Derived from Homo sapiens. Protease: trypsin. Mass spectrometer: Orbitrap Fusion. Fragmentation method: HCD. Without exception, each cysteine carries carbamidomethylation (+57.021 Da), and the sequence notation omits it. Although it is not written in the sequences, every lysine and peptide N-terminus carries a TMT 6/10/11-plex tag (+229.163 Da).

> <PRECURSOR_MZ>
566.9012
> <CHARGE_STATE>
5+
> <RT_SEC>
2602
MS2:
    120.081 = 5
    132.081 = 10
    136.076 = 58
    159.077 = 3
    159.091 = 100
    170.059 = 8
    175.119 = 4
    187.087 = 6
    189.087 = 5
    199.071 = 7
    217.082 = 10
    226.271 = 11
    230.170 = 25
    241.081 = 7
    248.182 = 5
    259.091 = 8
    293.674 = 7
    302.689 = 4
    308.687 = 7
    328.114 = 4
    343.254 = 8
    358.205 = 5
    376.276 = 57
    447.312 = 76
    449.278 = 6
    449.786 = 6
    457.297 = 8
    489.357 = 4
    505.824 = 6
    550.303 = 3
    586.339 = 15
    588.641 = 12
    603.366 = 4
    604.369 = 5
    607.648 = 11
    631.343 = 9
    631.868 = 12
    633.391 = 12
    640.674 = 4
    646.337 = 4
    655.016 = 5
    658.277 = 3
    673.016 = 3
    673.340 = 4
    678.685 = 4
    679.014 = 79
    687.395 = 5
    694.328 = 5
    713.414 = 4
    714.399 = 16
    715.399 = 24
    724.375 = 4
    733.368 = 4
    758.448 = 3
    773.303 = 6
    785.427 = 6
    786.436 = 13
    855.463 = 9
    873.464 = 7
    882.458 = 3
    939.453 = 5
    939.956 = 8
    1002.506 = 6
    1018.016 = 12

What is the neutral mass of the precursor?
Take the m/z, subtract 1.00728, multiply what remains by 5, and you get 2829.470 Da.

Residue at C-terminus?
That is lysine (K).

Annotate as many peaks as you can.
376.28 (y1), 447.31 (y2), 633.39 (y3), 694.33 (y15^3), 449.28 (b3^2), 505.82 (b4^2), 631.87 (b6^2), 550.30 (b9^3), 882.46 (b10^2), 588.64 (b10^3), 607.65 (b11^3), 640.67 (b12^3), 1018.02 (b13^2), 679.01 (b13^3), 733.37 (b14^3), 308.69 (y3-NH3^2), 120.08 (F immonium), 136.08 (Y immonium), 159.09 (W immonium), 230.17 (intact tag)

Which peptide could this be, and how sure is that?
KYFLHDDRDDGVDYWAK
Chance of being right: 99%

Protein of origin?
Bcl-2-associated transcription factor 1 (BCLAF1, Q9NYF8), residues 845 to 861.

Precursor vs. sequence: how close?
The theoretical value, m/z 566.9012, yields a relative error of +0.1 ppm.

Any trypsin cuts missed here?
2, located after K1 and R8.

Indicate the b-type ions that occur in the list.
b3, b4, b6, b9, b10, b11, b12, b13 and b14.